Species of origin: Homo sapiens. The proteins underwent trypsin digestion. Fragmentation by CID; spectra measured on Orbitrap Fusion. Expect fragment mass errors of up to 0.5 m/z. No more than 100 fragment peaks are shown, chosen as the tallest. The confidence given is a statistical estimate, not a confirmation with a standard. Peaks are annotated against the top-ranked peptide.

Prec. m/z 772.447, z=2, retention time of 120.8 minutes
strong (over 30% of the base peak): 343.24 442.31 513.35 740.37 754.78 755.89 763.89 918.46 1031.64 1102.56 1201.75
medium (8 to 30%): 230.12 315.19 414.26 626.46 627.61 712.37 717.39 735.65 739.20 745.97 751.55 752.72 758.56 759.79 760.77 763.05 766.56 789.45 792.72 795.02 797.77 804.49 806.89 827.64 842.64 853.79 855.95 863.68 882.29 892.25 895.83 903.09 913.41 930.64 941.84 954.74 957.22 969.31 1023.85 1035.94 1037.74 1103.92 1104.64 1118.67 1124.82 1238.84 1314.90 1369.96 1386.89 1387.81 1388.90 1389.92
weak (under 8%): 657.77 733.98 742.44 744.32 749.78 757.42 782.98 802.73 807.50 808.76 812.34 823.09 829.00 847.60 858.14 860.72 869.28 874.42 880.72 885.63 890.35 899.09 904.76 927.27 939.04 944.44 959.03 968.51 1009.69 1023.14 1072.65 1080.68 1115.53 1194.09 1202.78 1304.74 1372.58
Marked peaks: 717.39 -> y7 | 804.49 -> y8 | 918.46 -> y9 | 1031.64 -> y10 | 1102.56 -> y11 | 1201.75 -> y12 | 343.24 -> b1 | 442.31 -> b2 | 513.35 -> b3 | 626.46 -> b4 | 740.37 -> b5 | 827.64 -> b6 | 1037.74 -> b8 | 1124.82 -> b9 | 1238.84 -> b11 | 315.19 -> a1 | 414.26 -> a2 | 1009.69 -> a8 | 763.89 -> prec-18^2 | 627.61 -> b4 13C | 1202.78 -> y12 13C
Peptide candidates:
* (+229.16)-LVALNSPLSGGMR (near certain, 99%)
Chemical formula: C64[13C]4H119N18[15N]O19S | Calculated mass: 1542.8755 Da | Bond coverage: 9 of 12 | Source protein: Collagen alpha-1(XVIII) chain (COL18A1, P39060) | Species: Homo sapiens | Termini: one end was not made by the enzyme